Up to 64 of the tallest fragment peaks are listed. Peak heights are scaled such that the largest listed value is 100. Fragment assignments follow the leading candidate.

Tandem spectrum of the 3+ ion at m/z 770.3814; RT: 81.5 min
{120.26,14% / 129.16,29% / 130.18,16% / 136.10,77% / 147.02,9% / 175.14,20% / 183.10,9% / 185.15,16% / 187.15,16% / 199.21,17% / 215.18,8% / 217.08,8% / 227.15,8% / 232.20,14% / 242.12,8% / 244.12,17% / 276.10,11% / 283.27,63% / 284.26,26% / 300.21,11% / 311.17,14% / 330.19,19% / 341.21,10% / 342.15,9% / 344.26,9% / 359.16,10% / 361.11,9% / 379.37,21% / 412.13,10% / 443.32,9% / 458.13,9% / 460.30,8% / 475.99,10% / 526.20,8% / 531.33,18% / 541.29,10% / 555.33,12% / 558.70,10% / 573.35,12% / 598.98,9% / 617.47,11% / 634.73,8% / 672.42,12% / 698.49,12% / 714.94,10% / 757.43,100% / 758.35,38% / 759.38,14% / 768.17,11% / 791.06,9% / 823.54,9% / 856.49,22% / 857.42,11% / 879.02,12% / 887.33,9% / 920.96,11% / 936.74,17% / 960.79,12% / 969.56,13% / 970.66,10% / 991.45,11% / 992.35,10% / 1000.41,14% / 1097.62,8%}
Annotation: y1 +R = 175.14, y2 +G = 232.20, y5 +GIE = 531.33, y7 +PE = 757.43, y7^2 = 379.37, y8 +V = 856.49, y9 +L = 969.56, y10 +K = 1097.62, y13^2 +SED = 714.94, b2 +YF = 311.17, y2-17 = 215.18, a2 = 283.27, imm(F) = 120.26, imm(Y) = 136.10, y7 isotope = 758.35, y8 isotope = 857.42, y9 isotope = 970.66
Call: YFQDDVLSEDKLVPEGIEGR, probability 99%
Monoisotopic mass: 2308.1223 Da | Matched intensity: 45% | Cleavages seen: 9 of 19 | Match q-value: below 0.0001 | Protein: Inosine-5'-monophosphate dehydrogenase (guaB, I7G4D6) | Location: 479-498

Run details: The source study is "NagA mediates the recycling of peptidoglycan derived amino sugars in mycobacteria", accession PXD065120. Sample from Mycolicibacterium smegmatis. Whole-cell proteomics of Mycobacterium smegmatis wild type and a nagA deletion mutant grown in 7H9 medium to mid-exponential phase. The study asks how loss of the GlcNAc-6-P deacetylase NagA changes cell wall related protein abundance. Recorded for this sample: material: whole cells; medium: Middlebrook 7H9; time: mid-exponential phase (OD600 0.8); genotype: wild type. Digestion enzyme: trypsin. Mass spectrometer: Orbitrap Fusion. Fragment m/z values are accurate only to about 0.5.